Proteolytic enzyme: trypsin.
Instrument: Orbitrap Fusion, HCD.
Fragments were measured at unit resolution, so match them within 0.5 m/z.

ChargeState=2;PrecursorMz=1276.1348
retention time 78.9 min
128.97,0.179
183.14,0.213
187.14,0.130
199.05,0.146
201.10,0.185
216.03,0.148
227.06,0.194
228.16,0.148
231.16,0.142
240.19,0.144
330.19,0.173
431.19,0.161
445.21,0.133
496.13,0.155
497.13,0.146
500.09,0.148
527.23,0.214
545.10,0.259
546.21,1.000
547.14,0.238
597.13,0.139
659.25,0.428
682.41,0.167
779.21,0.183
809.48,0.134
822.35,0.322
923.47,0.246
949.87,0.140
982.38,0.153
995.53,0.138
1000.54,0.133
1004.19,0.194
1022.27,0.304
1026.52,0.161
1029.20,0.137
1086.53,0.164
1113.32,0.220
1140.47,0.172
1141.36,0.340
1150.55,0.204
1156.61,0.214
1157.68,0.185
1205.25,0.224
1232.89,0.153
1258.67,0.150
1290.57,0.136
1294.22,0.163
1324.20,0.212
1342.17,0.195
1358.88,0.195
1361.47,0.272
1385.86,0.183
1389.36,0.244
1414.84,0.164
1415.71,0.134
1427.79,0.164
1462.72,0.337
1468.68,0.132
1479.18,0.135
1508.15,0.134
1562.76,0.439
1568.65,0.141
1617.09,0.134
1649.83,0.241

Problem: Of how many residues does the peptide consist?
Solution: 23 amino acid residues.

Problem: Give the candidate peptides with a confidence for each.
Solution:
1) DLTQSPEMSPTTIQVTYLPSSQK: 99%

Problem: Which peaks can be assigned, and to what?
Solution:
mz,ion
201.10,a2
330.19,b3
431.19,y4-18
527.23,b5-18
545.10,b5
546.21,y5
547.14,y5 13C
659.25,y6
822.35,y7
923.47,y8
1004.19,y18^2
1086.53,b10
1150.55,y10
1562.76,y14
1649.83,y15

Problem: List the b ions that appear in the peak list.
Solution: b3, b5 and b10.

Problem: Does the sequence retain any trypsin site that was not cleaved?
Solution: The peptide contains none.

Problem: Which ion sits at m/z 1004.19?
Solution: The ion at m/z 1004.19 is y18^2, corresponding to the last 18 residues (PEMSPTTIQVTYLPSSQK), charge 2+.

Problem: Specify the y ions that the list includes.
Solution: y5, y6, y7, y8, y10, y14, y15 and y18.